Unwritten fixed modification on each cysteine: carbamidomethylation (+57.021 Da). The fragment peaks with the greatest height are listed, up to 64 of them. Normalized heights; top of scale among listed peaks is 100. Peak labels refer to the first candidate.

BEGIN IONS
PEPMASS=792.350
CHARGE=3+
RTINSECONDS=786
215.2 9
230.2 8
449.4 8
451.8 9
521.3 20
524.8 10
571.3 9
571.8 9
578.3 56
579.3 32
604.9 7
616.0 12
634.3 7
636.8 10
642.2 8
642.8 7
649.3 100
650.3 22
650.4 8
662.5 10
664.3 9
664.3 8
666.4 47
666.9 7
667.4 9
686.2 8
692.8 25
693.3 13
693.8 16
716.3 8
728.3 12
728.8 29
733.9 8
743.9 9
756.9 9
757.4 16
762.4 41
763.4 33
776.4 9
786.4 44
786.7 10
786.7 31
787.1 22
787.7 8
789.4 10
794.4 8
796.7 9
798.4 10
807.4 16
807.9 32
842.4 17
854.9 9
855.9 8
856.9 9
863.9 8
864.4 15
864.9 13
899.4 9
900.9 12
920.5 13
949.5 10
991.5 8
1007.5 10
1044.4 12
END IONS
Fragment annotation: y(5) 521.3; y(6) 578.3; y(7) 649.3; y(8) 762.4; y(10) 920.5; y(11) 991.5; y(12)^2 524.8; y(14)^2 666.4; y(20)^2 949.5; b(10) 1044.4; b(11)^2 571.3; b(12)^2 664.3; b(13)^2 692.8; b(14)^2 728.3; b(15)^2 756.9; b(16)^2 807.4; b(17)^2 863.9; b(18)^2 899.4; b(16)-H2O^2 798.4; b(17)-H2O^2 854.9; precursor-H2O^3 786.4; y(7) 13C 650.3
First choice: TNM[Oxidation]DEVHGGSPWGAGTIAGSDGSR, very likely, 90%
Elemental formula: C96H147N31O38S
Theoretical neutral mass: 2374.0244 Da
Backbone bonds with an ion: 11 of 23
Source protein: Protoplast secreted protein 2 (PST2, Q12335)
Residues: 151-174
Species: Saccharomyces cerevisiae
Measured neutral mass: 2374.028 Da
Termini: one end was not made by the enzyme
Order not shown by the fragments: T1-D4, E5-S10, S20-R24

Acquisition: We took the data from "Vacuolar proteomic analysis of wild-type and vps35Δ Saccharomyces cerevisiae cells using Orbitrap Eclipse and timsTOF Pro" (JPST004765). Species sampled: Saccharomyces cerevisiae. Conditions of this sample: strain: BY4741; material: isolated vacuoles; genotype: wild type; time: stationary phase. Digestion: trypsin. Fragment masses are of low resolution, good to about 0.5 m/z.